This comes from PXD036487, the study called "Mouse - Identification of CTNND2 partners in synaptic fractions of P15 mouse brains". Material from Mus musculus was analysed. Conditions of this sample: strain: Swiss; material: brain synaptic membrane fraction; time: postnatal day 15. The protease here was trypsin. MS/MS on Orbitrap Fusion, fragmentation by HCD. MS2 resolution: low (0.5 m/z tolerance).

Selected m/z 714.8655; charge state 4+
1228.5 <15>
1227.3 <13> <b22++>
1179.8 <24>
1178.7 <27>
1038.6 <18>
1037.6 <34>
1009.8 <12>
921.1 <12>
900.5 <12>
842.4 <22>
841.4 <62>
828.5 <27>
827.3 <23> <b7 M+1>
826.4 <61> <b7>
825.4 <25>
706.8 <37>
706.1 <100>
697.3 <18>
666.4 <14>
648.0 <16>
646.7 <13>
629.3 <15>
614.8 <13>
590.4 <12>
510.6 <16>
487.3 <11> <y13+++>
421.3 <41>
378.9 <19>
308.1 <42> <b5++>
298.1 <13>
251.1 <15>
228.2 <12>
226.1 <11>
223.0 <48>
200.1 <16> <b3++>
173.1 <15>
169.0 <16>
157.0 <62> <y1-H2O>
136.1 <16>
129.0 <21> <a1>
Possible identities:
1) RQITDLVDQSIQINAHCFVVTADNR (prob. 75%)
2) another sequence or form (prob. 25%)
Observed mass: 2855.433 Da